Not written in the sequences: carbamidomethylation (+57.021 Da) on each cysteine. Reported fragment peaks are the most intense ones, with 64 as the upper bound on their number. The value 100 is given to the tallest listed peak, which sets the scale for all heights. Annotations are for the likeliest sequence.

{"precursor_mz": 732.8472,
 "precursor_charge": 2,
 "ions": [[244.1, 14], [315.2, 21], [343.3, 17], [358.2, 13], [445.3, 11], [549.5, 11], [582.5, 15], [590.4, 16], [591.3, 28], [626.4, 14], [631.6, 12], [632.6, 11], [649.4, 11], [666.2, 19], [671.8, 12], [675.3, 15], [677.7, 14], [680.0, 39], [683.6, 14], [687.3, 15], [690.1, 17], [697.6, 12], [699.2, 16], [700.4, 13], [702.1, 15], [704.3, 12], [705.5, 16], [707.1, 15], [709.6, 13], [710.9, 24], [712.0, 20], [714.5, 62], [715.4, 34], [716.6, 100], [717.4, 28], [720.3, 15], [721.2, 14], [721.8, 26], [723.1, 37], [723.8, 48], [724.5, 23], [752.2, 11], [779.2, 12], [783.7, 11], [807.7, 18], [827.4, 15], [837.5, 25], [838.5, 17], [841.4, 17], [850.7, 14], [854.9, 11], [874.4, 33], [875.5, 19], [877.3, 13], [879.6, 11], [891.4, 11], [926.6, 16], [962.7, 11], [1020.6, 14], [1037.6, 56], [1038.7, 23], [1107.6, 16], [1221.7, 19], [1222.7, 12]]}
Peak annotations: y_3 +NPK 358.2, y_4 +S 445.3, y_8 874.4, y_9 +Y 1037.6, y_11 +AL 1221.7, b_2 +DQ 244.1, b_3 +A 315.2, b_5 +LY 591.3, b_9 1020.6, b_10 +S 1107.6, prec-H2O^2 723.8, y_8 iso1 875.5, y_9 iso1 1038.7, y_11 iso1 1222.7
Peptide call: DQALYSQDVSNPK - firm
Modified residues: none
Monoisotopic mass: 1463.6892 Da
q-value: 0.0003
Protein match: Peptidase S9 prolyl oligopeptidase catalytic domain-containing protein (CHLRE_10g423300v5, A0A2K3D9C0)
Species: Chlamydomonas reinhardtii
Observed mass: 1463.680 Da
Stretches of unproven order: D1-Q2, S6-V9, N11-K13

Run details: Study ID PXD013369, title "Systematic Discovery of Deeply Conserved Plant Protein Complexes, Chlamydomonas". The sample under study is from Chlamydomonas reinhardtii. The sample: run type: fraction series; strain: UTEX 2337 (cell wall-less); material: whole cells; extract: nuclear extract (CelLytic PN kit); method: size exclusion fractionation (BioSep-SEC-s4000), Orbitrap Fusion; fraction: 34. Proteolysis: trypsin. Fragment tolerance: 0.5 m/z.